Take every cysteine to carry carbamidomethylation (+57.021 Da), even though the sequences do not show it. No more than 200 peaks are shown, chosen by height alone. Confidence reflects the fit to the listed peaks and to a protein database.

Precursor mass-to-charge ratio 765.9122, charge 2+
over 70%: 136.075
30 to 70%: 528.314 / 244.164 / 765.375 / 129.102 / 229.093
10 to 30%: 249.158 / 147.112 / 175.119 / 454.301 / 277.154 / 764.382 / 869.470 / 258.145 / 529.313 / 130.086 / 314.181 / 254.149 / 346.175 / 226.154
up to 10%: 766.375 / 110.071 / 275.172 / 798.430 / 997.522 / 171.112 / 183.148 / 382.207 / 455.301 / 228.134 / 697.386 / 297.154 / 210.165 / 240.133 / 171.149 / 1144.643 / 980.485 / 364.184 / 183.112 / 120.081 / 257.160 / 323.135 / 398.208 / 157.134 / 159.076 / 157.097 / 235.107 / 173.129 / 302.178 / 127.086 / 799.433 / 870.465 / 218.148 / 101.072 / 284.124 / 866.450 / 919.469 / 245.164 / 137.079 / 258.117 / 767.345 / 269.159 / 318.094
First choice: YLSAVQATGGEPLPK
Confidence: very high, 99%
Alternatives: none found
PTMs: none; Elemental formula: C69H111N17O22; Theoretical neutral mass: 1529.8090 Da; Error: +0.6 ppm; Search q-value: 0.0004; Source protein: NAD(P)-binding domain-containing protein (PTTT1_LOCUS2834, A0A8J9WZL5); Protein positions: 164-178
Marked peaks: y1 (147.112), y2 (244.164), y4 (454.301), y7 (697.386), y8 (798.430), y9 (869.470), y10 (997.522), b2 (277.154), b3 (364.184), y1-18 (129.102), y1-17 (130.086), y2-18 (226.154), b3-18 (346.175), a2 (249.158), internal-SA (159.076), internal-AV (171.112), internal-VQ (228.134), internal-SAV-18 (240.133), internal-SAV (258.145), internal-GEP (284.124), imm(Q) (101.072), imm(Y) (136.075), imm(Y) M+1 (137.079), y4 M+1 (455.301), y8 M+1 (799.433)

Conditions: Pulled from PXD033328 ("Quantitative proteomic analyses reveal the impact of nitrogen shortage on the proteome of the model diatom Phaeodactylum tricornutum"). Species of origin: Phaeodactylum tricornutum. Conditions of this sample: strain: Pt1 CCMP2561; material: cells; time: 7 days. Digestion: trypsin. MS2 spectra: HCD, acquired on Q Exactive HF.